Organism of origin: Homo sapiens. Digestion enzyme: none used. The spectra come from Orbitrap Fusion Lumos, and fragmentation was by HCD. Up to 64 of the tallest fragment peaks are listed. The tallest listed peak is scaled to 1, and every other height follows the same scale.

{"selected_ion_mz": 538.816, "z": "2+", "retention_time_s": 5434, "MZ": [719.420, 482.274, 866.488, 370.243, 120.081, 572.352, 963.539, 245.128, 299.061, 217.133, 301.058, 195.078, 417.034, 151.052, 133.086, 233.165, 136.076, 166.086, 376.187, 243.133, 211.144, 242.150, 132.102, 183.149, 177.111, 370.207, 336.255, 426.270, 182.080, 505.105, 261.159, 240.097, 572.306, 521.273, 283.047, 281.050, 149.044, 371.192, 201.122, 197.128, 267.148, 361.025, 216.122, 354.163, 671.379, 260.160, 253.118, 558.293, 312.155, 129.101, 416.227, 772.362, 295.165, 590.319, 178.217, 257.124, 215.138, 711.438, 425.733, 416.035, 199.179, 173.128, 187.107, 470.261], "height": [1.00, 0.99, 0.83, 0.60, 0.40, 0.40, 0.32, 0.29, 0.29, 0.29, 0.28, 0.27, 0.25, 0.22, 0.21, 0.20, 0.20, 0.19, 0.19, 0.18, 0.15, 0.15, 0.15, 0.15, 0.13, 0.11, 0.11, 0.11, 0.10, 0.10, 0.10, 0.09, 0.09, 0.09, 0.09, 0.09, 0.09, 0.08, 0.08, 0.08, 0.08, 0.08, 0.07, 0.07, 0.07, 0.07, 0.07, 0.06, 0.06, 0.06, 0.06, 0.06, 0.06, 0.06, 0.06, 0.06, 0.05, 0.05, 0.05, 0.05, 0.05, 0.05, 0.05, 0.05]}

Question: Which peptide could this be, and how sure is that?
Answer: IPFFGQVRL
Match confidence: 0.99
Could also be: none close

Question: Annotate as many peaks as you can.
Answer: 132.102 y1, 572.352 y5, 719.420 y6, 866.488 y7, 963.539 y8, 482.274 y8++, 211.144 b2, 370.243 y3-NH3, 183.149 a2, 217.133 int PF-CO, 245.128 int PF, 120.081 Imm-F

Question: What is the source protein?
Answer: Alpha-2-macroglobulin (A2M, P01023), residues 363 to 371.

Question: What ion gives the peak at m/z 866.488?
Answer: At m/z 866.488 the ion is y7, which denotes the last 7 residues (FFGQVRL), charge 1+.

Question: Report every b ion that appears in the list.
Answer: b2.

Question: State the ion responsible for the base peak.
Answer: You are looking at y6 at m/z 719.420, which corresponds to the last 6 residues (FGQVRL), charge 1+.